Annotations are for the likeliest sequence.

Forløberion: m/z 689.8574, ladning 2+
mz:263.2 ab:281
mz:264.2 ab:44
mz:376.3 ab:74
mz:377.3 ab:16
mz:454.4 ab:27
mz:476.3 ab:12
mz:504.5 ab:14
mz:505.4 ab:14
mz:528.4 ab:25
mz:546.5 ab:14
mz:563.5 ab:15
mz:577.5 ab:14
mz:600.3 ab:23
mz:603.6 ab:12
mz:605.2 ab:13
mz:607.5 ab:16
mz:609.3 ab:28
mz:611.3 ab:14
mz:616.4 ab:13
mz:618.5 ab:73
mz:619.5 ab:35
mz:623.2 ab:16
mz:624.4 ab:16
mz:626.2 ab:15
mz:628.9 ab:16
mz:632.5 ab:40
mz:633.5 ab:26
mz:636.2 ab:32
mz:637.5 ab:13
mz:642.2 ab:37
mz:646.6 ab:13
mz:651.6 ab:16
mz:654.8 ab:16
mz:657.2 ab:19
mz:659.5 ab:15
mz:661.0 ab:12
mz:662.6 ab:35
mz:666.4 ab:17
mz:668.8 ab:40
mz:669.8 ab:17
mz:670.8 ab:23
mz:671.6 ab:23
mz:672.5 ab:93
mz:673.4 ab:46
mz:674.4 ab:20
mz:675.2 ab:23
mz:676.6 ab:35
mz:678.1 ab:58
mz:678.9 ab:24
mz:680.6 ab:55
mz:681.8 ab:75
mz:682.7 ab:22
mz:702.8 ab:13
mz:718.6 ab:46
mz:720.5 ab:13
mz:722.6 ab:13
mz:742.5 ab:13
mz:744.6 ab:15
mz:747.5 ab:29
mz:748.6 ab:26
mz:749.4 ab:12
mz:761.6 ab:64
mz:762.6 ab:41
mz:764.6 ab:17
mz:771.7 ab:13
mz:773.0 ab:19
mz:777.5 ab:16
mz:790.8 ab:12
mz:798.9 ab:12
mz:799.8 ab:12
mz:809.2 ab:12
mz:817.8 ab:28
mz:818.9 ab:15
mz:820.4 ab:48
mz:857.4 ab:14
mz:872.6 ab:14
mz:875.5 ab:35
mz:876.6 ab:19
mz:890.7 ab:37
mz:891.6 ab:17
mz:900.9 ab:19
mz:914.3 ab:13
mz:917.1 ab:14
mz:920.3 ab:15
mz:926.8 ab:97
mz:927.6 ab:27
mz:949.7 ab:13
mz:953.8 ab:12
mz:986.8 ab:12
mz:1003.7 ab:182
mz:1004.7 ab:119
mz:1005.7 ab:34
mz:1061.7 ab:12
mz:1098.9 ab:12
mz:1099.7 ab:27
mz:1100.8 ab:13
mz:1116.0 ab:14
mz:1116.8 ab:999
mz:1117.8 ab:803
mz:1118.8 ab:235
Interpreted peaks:
263.2: y2 +PF
376.3: y3 +I
618.5: y5 +EI
747.5: y6 +E
875.5: y7 +Q
632.5: b5
761.6: b6 +E
890.7: b7 +E
1003.7: b8 +I
1116.8: b9 +I
1099.7: b9-NH3
377.3: y3 isotope
619.5: y5 isotope
876.6: y7 isotope
891.6: b7 isotope
1004.7: b8 isotope
1100.8: b9-NH3 isotope
1117.8: b9 isotope
Call: GIFWQEEIIPF (99%)
Elemental formula: C69H95N13O17
Theoretical neutral mass: 1377.6969 Da
Mass error: +2.4 ppm
Explained intensity: 58%
Bonds covered: 6 of 10
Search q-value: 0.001
Stretches of unproven order: G1-W4, P10-F11

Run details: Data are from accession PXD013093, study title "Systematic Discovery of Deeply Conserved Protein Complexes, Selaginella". Organism of origin: Selaginella moellendorffii. Native extract in Tris/NaCl/NP40 buffer; SEC or triple-column ion exchange (PolyWax, PolyWax, PolyCAT) HPLC fractionation; SP3 or ultrafiltration buffer exchange, reduction/alkylation, trypsin digest, C18 desalting; 75 min data-dependent LC-MS/MS on Orbitrap Fusion/Lumos. The sample: run type: fraction series; material: green tissue; extract: native protein extract, size exclusion chromatography; fraction: SEC fraction 23. Enzymatic digestion was performed using trypsin. The instrument was Orbitrap Fusion Lumos. Fragment m/z values are accurate only to about 0.5.